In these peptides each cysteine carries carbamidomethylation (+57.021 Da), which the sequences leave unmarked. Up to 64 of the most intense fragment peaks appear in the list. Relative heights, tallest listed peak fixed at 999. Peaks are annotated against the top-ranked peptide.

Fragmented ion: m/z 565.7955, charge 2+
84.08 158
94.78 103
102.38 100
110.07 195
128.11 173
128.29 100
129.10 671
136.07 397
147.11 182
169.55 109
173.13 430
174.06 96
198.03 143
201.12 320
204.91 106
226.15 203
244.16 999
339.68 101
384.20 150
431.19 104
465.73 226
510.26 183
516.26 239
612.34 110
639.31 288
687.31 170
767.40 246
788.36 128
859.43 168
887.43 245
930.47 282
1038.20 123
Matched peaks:
* 84.08 = immonium K-NH3
* 110.07 = immonium H
* 129.10 = y1-H2O
* 136.07 = immonium Y
* 147.11 = y1
* 173.13 = a2
* 201.12 = b2
* 226.15 = y2-H2O
* 244.16 = y2
* 384.20 = y6 2+
* 465.73 = y7 2+
* 510.26 = y4
* 516.26 = y8 2+
* 639.31 = y5
* 767.40 = y6
* 859.43 = a7
* 887.43 = b7
* 930.47 = y7
Ranked matches: {"VTYKEEHPK": "99%"}
Monoisotopic mass: 1129.5768 Da
Precursor mass error: -0.3 ppm
Share of listed intensity explained: 77%
Cleavages seen: 7 of 8
Observed mass: 1129.576 Da
Order not shown by the fragments: E6-H7

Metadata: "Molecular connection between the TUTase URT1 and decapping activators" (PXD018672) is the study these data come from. The material is from Arabidopsis thaliana. The proteins were cleaved with trypsin.